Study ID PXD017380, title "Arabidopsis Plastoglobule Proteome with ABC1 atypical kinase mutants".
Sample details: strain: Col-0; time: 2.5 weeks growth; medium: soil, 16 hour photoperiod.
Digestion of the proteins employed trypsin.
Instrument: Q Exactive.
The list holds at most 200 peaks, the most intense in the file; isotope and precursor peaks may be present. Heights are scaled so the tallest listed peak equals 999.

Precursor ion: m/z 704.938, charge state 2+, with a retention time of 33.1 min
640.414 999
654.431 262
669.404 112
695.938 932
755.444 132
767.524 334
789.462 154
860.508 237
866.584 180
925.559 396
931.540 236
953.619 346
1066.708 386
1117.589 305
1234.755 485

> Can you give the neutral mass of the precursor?
Computed: 1407.861 Da. Method: (m/z − 1.00728) × 2.

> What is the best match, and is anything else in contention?
EGRLSVIVAPVLR
Confidence: 99%

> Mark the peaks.
  654.431 y(6)
  767.524 y(7)
  866.584 y(8)
  953.619 y(9)
  1066.708 y(10)
  640.414 y(12)++
  755.444 b(7)
  925.559 b(9)
  1234.755 b(12)
  695.938 precursor-H2O++

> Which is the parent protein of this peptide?
PsbP domain-containing protein 4, chloroplastic (PPD4, O49292), residues 148 to 160; it is shared, with other genes numbering 1.

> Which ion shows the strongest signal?
m/z 640.414 = y(12)++; the last 12 residues (GRLSVIVAPVLR), charge 2+.